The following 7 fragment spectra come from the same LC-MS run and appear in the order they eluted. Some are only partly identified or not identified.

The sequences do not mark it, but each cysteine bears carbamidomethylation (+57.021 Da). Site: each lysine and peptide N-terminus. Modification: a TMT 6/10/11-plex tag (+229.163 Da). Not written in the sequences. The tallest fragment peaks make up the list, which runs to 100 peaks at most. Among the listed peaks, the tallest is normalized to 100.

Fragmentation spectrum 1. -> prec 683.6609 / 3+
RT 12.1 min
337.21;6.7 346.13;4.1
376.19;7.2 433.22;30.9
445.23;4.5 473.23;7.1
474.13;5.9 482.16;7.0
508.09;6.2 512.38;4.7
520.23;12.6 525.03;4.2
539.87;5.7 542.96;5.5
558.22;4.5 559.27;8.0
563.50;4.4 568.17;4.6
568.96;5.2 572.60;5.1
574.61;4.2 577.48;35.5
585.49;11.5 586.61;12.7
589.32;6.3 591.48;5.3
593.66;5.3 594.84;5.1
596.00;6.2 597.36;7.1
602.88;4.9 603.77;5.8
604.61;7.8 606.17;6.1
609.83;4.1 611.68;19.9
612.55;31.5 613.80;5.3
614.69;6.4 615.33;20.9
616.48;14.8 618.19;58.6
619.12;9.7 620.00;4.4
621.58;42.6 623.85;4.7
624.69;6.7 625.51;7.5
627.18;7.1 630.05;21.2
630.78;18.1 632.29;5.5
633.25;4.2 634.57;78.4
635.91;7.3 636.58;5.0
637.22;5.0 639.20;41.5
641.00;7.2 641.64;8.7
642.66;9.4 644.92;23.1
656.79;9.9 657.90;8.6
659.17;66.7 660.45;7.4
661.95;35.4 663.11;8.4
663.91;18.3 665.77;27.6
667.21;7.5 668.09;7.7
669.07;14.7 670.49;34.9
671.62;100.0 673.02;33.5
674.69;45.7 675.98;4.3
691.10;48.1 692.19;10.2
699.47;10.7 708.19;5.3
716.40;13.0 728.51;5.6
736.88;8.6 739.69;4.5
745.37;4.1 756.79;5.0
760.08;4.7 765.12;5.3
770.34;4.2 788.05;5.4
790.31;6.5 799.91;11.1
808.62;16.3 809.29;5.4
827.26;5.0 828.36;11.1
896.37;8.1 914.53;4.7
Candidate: TNS(ph)TGGSSGNSVGGGSGK [weak, 60%]; alternatively TNST(ph)GGSSGNSVGGGSGK [very weak, 10%]; alternatively TNSTGGS(ph)SGNSVGGGSGK [very weak, 10%]; alternatively T(ph)NSTGGSSGNSVGGGSGK [very weak, 10%]
The site of the modification is ambiguous.
From protein: ELKS/Rab6-interacting/CAST family member 1 (Erc1, Q99MI1)
Location: 35-52
Protein's organism: Mus musculus
Fragment annotation (best match): 634.57 (y(5)) | 621.58 (b(11)-H2O 2+) | 577.48 (y(4)) | 433.22 (y(2)) | 615.33 (b(4)-H3PO4) | 669.07 (y(14) 2+) | 716.40 (b(15)-H3PO4 2+) | 799.91 (b(16)-H2O 2+) | 699.47 (b(13)-H2O 2+) | 736.88 (b(14) 2+) | 914.53 (b(7)) | 770.34 (b(5))

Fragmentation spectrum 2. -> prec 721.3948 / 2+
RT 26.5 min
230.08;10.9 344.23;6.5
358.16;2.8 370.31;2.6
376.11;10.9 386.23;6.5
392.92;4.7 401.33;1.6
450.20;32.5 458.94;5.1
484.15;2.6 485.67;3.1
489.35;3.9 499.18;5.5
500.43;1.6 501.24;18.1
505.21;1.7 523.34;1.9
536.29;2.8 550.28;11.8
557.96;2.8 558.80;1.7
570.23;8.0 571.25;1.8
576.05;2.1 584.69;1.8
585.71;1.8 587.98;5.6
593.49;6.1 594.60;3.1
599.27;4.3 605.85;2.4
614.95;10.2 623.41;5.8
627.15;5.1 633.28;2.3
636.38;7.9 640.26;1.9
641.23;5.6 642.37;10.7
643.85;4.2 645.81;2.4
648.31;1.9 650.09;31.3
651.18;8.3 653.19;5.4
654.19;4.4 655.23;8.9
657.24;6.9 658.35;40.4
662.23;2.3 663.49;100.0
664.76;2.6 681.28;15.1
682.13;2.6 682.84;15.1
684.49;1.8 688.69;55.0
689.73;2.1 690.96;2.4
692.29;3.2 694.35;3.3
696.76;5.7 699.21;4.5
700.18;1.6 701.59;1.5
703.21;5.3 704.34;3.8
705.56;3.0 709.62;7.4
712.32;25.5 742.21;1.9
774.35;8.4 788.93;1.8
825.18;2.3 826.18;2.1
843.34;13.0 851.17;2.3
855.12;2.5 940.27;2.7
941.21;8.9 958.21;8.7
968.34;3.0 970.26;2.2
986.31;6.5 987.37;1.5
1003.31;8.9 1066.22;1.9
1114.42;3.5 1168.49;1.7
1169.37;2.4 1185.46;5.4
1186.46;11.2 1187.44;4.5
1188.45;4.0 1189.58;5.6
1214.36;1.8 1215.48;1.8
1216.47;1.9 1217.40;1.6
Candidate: RDS(ph)TPSLK [weak, 45%]; alternatively RDSTPS(ph)LK [weak, 40%]; alternatively RDST(ph)PSLK [very weak, 10%]
The site of the modification is ambiguous.
From protein: Low density lipoprotein receptor adapter protein 1 (Ldlrap1, Q8C142)
Location: 196-203
Protein's organism: Mus musculus
Fragment annotation (best match): 650.09 (b(3)-H2O) | 712.32 (p-H2O 2+) | 501.24 (b(2)) | 843.34 (y(6)-H3PO4) | 376.11 (y(1)) | 941.21 (y(6)) | 655.23 (y(4)-H2O) | 958.21 (y(7)-H3PO4) | 774.35 (y(5)) | 570.23 (b(3)-H3PO4) | 386.23 (b(1)) | 489.35 (y(2)) | 968.34 (b(7)-H3PO4) | 484.15 (b(2)-NH3) | 571.25 (b(3)-H3PO4 isotope)

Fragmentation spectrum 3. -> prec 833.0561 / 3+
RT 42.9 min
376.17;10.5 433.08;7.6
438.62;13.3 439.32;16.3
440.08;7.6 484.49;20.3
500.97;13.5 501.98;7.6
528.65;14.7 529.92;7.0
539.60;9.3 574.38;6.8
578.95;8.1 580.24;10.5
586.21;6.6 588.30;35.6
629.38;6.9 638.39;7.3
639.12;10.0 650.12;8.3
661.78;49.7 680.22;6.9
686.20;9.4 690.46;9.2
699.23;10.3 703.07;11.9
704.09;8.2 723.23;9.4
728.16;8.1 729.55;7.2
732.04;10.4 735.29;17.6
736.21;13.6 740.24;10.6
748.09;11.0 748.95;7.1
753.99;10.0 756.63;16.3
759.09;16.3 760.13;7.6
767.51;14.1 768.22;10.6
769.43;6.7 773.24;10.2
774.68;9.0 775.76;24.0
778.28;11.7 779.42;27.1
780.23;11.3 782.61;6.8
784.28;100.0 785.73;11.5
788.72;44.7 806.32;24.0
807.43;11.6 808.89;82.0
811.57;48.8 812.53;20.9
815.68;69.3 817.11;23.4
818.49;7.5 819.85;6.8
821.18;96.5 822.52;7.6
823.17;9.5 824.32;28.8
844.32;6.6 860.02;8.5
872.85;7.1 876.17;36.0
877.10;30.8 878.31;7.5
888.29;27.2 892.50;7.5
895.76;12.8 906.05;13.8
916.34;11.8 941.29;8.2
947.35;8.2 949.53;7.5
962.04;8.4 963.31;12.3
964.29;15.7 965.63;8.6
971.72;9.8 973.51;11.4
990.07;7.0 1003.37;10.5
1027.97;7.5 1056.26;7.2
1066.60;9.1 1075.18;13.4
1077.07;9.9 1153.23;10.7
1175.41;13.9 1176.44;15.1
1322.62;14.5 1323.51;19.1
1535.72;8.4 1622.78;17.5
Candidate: ALEAGGSTSAM(ox)TPDSPPT(ph)PTQR [strong, 95%]; alternatively ALEAGGSTSAM(ox)TPDSPPTPT(ph)QR [very weak, 5%]
The site of the modification is ambiguous.
Cleavages seen: 7 of 21
From protein: Interferon gamma receptor 1 (Ifngr1, P15261)
Location: 356-377
Protein's organism: Mus musculus
Order not shown by the fragments: A1-S7, T8-S9, A10-M11, P13-D14, P17-R22
Fragment annotation (best match): 815.68 (b(7)) | 661.78 (b(12) 2+) | 811.57 (b(15) 2+) | 876.17 (y(7)) | 588.30 (y(10) 2+) | 779.42 (y(6)) | 759.09 (b(14)-H2O 2+) | 1322.62 (b(12)) | 1175.41 (y(10)) | 963.31 (y(8)) | 780.23 (y(6) isotope) | 748.09 (y(13) 2+) | 1153.23 (b(21)-H2O 2+) | 768.22 (b(14) 2+) | 639.12 (y(11) 2+) | 860.02 (b(16) 2+) | 990.07 (b(18)-H2O 2+) | 782.61 (y(14)-H2O 2+)

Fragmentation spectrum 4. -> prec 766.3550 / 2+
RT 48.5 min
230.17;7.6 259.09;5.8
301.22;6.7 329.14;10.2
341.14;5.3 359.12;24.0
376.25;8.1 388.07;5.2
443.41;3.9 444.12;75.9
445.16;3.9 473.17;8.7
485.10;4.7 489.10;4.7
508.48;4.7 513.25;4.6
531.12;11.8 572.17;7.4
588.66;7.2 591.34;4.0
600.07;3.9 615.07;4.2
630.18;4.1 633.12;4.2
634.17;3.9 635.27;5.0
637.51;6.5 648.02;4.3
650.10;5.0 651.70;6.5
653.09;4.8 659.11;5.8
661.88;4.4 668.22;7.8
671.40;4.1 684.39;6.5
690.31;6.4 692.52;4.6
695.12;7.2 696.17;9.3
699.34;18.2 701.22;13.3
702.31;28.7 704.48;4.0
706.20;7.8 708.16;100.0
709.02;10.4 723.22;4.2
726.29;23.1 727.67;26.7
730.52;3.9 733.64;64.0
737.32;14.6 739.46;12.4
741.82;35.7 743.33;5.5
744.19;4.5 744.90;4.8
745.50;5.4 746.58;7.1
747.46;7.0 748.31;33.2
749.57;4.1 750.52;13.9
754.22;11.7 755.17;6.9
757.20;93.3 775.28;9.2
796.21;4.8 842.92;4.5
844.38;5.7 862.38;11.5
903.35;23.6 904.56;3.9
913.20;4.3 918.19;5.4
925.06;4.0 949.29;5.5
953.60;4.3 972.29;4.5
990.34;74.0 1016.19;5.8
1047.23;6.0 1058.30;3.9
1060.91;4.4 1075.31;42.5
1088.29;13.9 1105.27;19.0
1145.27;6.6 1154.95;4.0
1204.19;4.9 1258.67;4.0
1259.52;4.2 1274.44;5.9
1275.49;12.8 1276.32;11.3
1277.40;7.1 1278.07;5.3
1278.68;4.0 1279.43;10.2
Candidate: VDSPFSSGS(ph)PSR [strong, 95%]
Cleavages seen: 7 of 11
From protein: 5'-AMP-activated protein kinase subunit gamma-2 (Prkag2, Q91WG5)
Location: 63-74
Protein's organism: Mus musculus
Order not shown by the fragments: P4-F5, G8-S9, P10-R12
Fragment annotation: 757.20 (y(7)) | 444.12 (b(2)) | 990.34 (y(10)-H3PO4) | 1075.31 (b(9)-H3PO4) | 359.12 (y(3)) | 903.35 (y(9)-H3PO4) | 1105.27 (y(11)-H3PO4) | 1088.29 (y(10)) | 531.12 (b(3)) | 862.38 (b(6)) | 329.14 (b(1)) | 775.28 (b(5)) | 572.17 (y(6)-H3PO4) | 301.22 (a(1)) | 844.38 (b(6)-H2O) | 949.29 (b(7)) | 341.14 (y(3)-H2O) | 653.09 (y(6)-NH3) | 485.10 (y(5)-H3PO4) | 513.25 (b(3)-H2O) | 1259.52 (b(11)-H3PO4) | 445.16 (b(2) isotope)

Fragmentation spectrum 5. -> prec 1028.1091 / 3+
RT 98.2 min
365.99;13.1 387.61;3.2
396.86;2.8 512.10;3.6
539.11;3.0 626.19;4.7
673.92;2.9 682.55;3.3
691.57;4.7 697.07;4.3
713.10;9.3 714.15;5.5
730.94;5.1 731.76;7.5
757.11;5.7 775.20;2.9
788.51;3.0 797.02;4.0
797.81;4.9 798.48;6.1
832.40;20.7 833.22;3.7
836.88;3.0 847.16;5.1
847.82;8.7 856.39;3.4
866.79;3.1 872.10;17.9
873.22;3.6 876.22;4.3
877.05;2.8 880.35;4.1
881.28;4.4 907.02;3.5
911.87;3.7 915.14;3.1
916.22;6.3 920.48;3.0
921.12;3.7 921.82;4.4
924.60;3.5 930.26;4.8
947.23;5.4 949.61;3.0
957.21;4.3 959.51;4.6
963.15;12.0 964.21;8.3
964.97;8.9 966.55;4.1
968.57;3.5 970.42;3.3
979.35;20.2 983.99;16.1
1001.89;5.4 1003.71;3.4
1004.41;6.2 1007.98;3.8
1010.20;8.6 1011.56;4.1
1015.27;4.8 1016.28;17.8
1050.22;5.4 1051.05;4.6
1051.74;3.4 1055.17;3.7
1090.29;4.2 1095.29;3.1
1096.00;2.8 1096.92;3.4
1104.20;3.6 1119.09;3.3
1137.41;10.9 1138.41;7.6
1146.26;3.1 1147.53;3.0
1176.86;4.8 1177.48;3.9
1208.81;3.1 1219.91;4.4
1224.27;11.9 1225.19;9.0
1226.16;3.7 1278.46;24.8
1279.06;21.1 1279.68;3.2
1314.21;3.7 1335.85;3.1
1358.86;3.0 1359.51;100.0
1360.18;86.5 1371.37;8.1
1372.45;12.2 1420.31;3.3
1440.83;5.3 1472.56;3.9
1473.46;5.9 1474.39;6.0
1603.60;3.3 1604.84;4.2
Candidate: RGSFDATGSGFS(ph)MTFSSSSYSSSGYGR [weak, 60%]; alternatively RGSFDATGS(ph)GFSMTFSSSSYSSSGYGR [very weak, 30%]; alternatively RGSFDAT(ph)GSGFSMTFSSSSYSSSGYGR [very weak, 5%]
The site of the modification is ambiguous.
From protein: Plectin (Plec, Q9QXS1)
Location: 4647-4673
Protein's organism: Mus musculus
Fragment annotation (best match): 979.35 (y(18)-NH3 2+ or y(18)-H2O 2+) | 963.15 (y(9)) | 1224.27 (y(12)) | 1137.41 (y(11) or a(10)) | 713.10 (y(7)) | 1225.19 (y(12) isotope) | 847.82 (b(14)-NH3 2+ or b(14)-H2O 2+) | 1371.37 (y(13)) | 714.15 (y(7) isotope) | 1050.22 (y(10)) | 626.19 (y(6)) | 1051.05 (y(10) isotope) | 876.22 (y(8)) | 1011.56 (b(18)-H3PO4 2+) | 1472.56 (y(14)) | 512.10 (b(3)-H2O) | 1096.92 (y(22)-H3PO4 2+) | 1603.60 (y(15)) | 539.11 (y(5)) | 877.05 (y(8) isotope)

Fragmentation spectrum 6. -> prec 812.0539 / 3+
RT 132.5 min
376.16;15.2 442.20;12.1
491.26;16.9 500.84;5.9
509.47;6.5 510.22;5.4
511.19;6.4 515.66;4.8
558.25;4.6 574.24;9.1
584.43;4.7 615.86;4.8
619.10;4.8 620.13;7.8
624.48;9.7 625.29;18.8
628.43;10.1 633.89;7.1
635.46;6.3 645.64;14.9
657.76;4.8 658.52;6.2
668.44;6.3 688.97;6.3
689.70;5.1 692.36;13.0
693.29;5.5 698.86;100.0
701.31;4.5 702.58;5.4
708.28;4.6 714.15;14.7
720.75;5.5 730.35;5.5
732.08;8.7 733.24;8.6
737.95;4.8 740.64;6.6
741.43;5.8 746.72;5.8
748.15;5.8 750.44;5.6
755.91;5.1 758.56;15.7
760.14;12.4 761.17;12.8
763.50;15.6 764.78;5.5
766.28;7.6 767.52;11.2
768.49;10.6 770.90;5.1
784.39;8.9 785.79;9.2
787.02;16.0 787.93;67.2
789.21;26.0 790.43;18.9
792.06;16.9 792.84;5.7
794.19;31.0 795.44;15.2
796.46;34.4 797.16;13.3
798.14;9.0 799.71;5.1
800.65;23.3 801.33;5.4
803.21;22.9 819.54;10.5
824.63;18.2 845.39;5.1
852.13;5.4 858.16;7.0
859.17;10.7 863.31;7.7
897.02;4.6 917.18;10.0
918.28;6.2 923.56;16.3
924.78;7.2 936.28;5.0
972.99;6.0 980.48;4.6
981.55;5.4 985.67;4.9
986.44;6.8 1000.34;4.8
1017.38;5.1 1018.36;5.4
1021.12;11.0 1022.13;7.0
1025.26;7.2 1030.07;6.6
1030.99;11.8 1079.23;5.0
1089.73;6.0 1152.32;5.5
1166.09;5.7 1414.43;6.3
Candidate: AGSNVMQTFTFYAS(ph)EDK [strong, 90%]
Cleavages seen: 7 of 16
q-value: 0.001
Order not shown by the fragments: A1-M6, T8-Y12
Fragment annotation: 789.21 (b(6)) | 824.63 (b(13) 2+) | 491.26 (y(2)) | 923.56 (b(15)-H3PO4 2+) | 787.02 (y(4)) | 376.16 (y(1)) | 760.14 (y(5)-H3PO4) | 1021.12 (y(6) or b(16)-H2O 2+) | 859.17 (b(14)-H3PO4 2+) | 917.18 (b(7)) | 574.24 (b(9)-H2O 2+) | 620.13 (y(3)) | 858.16 (y(5)) | 918.28 (b(7) isotope)

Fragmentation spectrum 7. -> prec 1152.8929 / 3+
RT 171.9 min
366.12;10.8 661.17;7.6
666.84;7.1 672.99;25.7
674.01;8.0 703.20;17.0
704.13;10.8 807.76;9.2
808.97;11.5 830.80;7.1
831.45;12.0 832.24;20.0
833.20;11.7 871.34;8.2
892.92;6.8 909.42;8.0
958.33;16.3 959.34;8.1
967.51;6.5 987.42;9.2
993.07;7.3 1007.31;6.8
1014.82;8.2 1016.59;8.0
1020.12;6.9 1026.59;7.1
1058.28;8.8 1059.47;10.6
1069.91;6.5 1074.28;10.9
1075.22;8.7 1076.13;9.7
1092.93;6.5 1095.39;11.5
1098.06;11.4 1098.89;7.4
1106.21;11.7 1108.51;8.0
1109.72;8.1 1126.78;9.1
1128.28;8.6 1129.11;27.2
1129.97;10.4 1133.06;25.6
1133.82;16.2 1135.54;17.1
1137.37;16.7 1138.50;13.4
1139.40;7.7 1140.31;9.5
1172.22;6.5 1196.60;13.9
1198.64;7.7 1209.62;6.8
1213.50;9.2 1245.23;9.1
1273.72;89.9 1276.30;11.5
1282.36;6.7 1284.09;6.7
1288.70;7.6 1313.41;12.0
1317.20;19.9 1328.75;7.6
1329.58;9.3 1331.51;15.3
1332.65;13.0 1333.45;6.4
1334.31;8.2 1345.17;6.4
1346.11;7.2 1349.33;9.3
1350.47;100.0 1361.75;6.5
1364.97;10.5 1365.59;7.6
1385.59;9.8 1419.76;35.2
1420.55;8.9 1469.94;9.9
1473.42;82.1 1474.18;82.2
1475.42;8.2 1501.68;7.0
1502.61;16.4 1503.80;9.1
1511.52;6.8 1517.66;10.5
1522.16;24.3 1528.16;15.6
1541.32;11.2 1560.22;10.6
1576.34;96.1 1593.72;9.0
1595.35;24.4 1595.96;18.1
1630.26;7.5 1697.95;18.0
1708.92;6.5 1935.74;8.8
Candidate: EGSLS(ph)PASVSSDTLSDLGISGLQDGLAFHMR [very weak, 25%]; alternatively EGSLSPASVSSDTLS(ph)DLGISGLQDGLAFHMR [very weak, 15%]; alternatively EGSLSPASVSSDT(ph)LSDLGISGLQDGLAFHMR [very weak, 15%]; alternatively EGSLSPAS(ph)VSSDTLSDLGISGLQDGLAFHMR [very weak, 15%]
The site of the modification is ambiguous.
Fragment annotation (best match): 1576.34 (b(29) 2+) | 1135.54 (b(21) 2+) | 1137.37 (b(9)) | 958.33 (b(18)-H3PO4 2+) | 1331.51 (y(12)) | 1138.50 (b(9) isotope) | 1332.65 (y(12) isotope) | 1313.41 (b(24) 2+ or y(12)-H2O) | 831.45 (y(7)) | 1098.06 (b(20)-H2O 2+) | 1074.28 (y(9)) | 1385.59 (b(27)-H3PO4 2+) | 1213.50 (b(11)-H3PO4) | 807.76 (y(15) 2+) | 1058.28 (b(20)-H3PO4 2+) | 1075.22 (y(9) isotope) | 1014.82 (b(19)-H3PO4 2+ or y(29) 3+) | 909.42 (y(17) 2+) | 661.17 (y(5)) | 1501.68 (y(14))

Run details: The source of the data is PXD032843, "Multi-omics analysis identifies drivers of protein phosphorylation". Origin (species): Mus musculus. Sample conditions: strain: Collaborative Cross strains (mixed in multiplex); material: liver; treatment: fasted 6 hours; extract: Fe-NTA phosphopeptide enrichment; multiplexed samples: male and female mice of 58 Collaborative Cross strains plus pooled reference. Digested with trypsin. Precursors were fragmented using CID. Fragment m/z values are accurate only to about 0.5.